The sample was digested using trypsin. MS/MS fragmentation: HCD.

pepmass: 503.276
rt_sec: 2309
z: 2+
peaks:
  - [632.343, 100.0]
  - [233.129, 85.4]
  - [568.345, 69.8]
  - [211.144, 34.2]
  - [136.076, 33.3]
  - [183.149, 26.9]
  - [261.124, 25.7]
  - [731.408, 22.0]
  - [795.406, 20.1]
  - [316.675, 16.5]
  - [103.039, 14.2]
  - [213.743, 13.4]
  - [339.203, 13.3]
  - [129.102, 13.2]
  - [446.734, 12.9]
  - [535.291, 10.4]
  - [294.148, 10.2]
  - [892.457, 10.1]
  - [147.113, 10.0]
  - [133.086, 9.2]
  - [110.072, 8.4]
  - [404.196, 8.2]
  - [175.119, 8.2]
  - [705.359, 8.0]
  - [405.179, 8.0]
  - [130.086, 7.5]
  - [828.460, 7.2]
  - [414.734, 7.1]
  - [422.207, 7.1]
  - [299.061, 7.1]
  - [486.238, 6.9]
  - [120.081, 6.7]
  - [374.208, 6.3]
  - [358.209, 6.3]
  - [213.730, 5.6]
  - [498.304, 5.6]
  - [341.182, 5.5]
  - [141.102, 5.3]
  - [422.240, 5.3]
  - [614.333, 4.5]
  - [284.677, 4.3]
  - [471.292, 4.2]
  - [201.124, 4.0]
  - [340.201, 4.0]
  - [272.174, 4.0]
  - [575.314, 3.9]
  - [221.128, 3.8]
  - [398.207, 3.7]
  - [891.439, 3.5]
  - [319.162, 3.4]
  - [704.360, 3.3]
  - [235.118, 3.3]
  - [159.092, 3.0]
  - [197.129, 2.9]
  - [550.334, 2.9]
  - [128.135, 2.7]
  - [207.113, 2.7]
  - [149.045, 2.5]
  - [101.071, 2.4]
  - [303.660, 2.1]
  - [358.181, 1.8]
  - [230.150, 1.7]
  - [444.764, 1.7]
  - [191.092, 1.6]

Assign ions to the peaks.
{"y1": 147.113, "y2": 294.148, "y3": 422.207, "y4": 535.291, "y5": 632.343, "y5(2+)": 316.675, "y6": 795.406, "y6(2+)": 398.207, "y7": 892.457, "y7(2+)": 446.734, "b2": 211.144, "b3": 374.208, "y1-H2O": 129.102, "y1-NH3": 130.086, "y2-CH4SO": 230.150, "y3-CH4SO": 358.209, "y3-H2O": 404.196, "y3-NH3": 405.179, "y4-CH4SO": 471.292, "y5-CH4SO": 568.345, "y5-CH4SO(2+)": 284.677, "y6-CH4SO": 731.408, "y7-CH4SO": 828.460, "y7-CH4SO(2+)": 414.734, "a2": 183.149, "internal-PY-CO": 233.129, "internal-PY": 261.124, "internal-PLQ": 339.203, "internal-PLQM[+15.9949]": 486.238, "Imm-Q": 101.071, "Imm-Y": 136.076}

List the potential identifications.
LPYPLQM[+15.9949]K
P(correct): 99%
Could also be: none

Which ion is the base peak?
The m/z 632.343 peak is y5, meaning the last 5 residues (PLQMK), charge 1+.

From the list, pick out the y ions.
y1, y2, y3, y4, y5, y6 and y7.

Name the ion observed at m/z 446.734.
m/z 446.734 is due to y7(2+), that is, the last 7 residues (PYPLQMK), charge 2+.